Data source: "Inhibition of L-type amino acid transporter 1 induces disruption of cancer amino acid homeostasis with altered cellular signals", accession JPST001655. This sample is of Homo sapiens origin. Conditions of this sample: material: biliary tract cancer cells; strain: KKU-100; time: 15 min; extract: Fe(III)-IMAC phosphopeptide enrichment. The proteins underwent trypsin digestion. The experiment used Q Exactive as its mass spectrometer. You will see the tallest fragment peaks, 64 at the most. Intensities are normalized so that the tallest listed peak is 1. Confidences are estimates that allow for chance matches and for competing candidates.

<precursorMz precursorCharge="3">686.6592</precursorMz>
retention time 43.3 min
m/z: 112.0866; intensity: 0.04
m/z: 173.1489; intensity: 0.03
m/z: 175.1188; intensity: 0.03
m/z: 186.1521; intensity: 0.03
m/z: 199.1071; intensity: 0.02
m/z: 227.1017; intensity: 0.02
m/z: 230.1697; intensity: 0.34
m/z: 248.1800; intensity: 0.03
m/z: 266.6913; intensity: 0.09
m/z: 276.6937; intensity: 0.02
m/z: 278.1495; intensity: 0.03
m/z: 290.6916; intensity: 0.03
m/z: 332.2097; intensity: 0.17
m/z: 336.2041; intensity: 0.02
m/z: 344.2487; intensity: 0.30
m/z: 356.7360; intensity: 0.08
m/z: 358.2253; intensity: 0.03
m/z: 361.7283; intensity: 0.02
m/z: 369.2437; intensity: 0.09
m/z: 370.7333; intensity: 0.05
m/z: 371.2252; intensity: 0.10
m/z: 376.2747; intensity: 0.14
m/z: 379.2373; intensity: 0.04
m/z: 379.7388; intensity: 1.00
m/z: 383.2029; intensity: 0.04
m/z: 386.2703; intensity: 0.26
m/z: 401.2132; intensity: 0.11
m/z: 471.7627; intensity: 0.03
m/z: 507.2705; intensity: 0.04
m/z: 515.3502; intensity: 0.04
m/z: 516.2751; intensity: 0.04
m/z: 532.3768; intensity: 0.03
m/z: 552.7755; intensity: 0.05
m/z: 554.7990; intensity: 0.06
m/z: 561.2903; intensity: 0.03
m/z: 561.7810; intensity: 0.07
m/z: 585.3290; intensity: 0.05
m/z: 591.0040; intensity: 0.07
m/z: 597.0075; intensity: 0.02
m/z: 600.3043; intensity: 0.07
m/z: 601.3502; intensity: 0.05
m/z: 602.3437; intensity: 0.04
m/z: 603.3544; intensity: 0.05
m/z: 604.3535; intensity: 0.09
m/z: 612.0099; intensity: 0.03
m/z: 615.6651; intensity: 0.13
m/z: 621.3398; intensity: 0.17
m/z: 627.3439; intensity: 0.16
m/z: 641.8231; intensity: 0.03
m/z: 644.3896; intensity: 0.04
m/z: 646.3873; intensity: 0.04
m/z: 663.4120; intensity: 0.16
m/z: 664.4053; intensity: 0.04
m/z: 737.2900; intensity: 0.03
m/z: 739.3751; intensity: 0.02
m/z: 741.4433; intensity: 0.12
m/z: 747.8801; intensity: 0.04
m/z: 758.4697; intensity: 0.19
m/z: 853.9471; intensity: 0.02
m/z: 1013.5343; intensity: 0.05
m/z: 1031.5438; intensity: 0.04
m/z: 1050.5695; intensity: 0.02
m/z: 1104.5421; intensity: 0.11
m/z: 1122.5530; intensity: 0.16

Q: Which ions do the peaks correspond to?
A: y1 = 376.2747, y2 = 532.3768, y2++ = 266.6913, y4 = 758.4697, y4++ = 379.7388, b1 = 386.2703, b3++ = 290.6916, y2-NH3 = 515.3502, y3-NH3 = 644.3896, y4-NH3 = 741.4433, y4-H2O++ = 370.7333, y4-NH3++ = 371.2252, y6-H3PO4++ = 471.7627, y8-H3PO4++ = 600.3043, b4-H3PO4 = 663.4120, b4-H3PO4++ = 332.2097, int PE-CO = 199.1071, int PE = 227.1017, int PER = 383.2029, imm(R-NH3) = 112.0866, whole tag = 230.1697

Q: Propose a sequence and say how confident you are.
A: (tmt)-RPPT(ph)PC(cam)S(ph)DPERK(tmt) - 99%

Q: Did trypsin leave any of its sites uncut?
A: Missed sites: 1, after R11.

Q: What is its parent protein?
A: HIRA-interacting protein 3 (HIRIP3, Q9BW71), residues 81 to 92.

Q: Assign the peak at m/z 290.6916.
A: m/z: 290.6916 | Ion: b3++ | Description: the first 3 residues (RPP), charge 2+